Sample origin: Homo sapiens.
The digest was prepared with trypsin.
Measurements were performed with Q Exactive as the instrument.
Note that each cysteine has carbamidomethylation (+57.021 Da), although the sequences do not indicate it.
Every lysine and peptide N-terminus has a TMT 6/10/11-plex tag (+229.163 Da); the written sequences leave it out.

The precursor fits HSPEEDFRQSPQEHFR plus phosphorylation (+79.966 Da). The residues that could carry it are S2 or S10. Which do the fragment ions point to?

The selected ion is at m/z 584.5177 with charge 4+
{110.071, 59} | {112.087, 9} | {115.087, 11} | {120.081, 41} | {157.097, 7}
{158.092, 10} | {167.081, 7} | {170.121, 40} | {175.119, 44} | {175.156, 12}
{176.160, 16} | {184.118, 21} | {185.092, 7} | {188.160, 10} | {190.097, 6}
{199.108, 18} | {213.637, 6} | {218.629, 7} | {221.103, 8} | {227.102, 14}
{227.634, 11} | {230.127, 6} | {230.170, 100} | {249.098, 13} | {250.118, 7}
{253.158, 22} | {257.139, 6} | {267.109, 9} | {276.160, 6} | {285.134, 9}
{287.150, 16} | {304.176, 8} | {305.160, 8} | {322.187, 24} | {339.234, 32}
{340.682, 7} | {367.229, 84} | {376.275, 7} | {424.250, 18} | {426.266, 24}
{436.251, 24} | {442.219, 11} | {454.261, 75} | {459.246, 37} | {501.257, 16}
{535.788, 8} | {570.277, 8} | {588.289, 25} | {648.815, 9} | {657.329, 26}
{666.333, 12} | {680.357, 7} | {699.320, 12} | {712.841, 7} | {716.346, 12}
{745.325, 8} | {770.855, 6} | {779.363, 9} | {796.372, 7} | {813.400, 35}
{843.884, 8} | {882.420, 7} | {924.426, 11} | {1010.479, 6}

Checked against b2 2+ at 227.634, b2 at 454.261 and b6 at 924.426: S10 fits, no fit for S2. It is on S10, making the peptide HSPEEDFRQS[Phospho]PQEHFR.

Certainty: very high
Annotation:
  110.071 Imm-H
  112.087 Imm-R-NH3
  120.081 Imm-F
  157.097 internal SP-CO
  158.092 y1-NH3
  167.081 internal SP-H2O
  175.119 y1
  184.118 b1 2+
  185.092 internal SP
  199.108 internal PE-CO
  218.629 b2-H2O 2+
  227.102 internal PE
  227.634 b2 2+
  230.127 y3 2+
  230.170 tag ion
  249.098 internal EH-H2O
  257.139 internal HF-CO
  267.109 internal EH
  276.160 b3 2+
  285.134 internal HF
  304.176 y2-H2O
  305.160 y2-NH3
  322.187 y2
  339.234 a1
  340.682 b4 2+
  367.229 b1
  426.266 a2
  436.251 b2-H2O
  442.219 y3-NH3
  454.261 b2
  459.246 y3
  570.277 y4-H2O
  588.289 y4
  657.329 y10-H3PO4 2+
  680.357 b4
  699.320 y5-NH3
  712.841 b10-H3PO4 2+
  716.346 y5
  779.363 y12-H3PO4 2+
  796.372 y6-NH3
  813.400 y6
  843.884 y13-H3PO4 2+
  882.420 y7-H3PO4
  924.426 b6
  1010.479 y8-H3PO4